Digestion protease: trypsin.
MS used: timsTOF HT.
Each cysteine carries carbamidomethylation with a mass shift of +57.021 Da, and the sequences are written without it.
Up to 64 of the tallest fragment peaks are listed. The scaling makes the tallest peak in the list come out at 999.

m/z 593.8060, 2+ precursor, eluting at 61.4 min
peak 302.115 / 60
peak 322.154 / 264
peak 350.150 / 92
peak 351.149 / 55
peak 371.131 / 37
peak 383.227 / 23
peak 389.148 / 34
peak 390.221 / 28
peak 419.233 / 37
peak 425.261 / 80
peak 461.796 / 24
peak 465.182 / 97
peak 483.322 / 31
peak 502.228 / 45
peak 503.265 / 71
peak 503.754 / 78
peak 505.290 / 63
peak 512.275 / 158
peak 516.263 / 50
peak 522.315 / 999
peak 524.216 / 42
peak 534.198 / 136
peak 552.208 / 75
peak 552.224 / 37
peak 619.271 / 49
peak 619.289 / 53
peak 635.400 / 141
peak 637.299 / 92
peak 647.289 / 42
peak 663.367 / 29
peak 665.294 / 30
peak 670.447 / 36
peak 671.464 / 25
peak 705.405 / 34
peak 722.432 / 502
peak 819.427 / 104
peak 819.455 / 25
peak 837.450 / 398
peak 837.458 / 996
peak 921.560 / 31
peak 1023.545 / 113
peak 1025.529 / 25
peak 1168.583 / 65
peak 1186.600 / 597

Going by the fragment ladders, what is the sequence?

With m/z 593.8060 and charge 2+, the precursor has a neutral mass of 1185.597 Da.

Starting from water plus a proton (19.018), the y series reads from the C-terminus:
y? 425.261: +406.243 = an unread stretch
y? 522.315: +97.054 = P
y? 635.400: +113.085 = L/I
y? 722.432: +87.032 = S
y? 837.458: +115.026 = D
y? 1023.545: +186.087 = W
Delta (MH+ - last y): 163.06 = Y

The b ladder begins at 1.007 (a proton) and is read from the N-terminus:
b2 350.150: +349.143 = possibly W + Y (order not shown)
b3 465.182: +115.032 = D
b4 552.208: +87.026 = S
b5 665.294: +113.086 = L/I

These steps get as far as YWDSLP{406.243}, leaving the gaps open. I and L are not distinguished.

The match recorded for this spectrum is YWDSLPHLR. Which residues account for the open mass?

HLR accounts for the 406.243 gap (calc. 406.244).
The peptide's calculated mass is 1185.593 Da.

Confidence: very strong, 99%
Annotation:
ion	m/z
y4	522.315
y7	837.458
parent	1186.600
y6	722.432
a2	322.154
y8(2+)	512.275
y5	635.400
b4-H2O	534.198
y8	1023.545
b3	465.182
b2	350.150
a5	637.299
y3	425.261
y8-NH3(2+)	503.754
b4	552.208
y8-H2O(2+)	503.265
y4-NH3	505.290
int WD	302.115
int WDSL	502.228
a4	524.216
b5-H2O	647.289
y7(2+)	419.233
y6-NH3	705.405
int WDS	389.148
b5	665.294
y7-H2O	819.455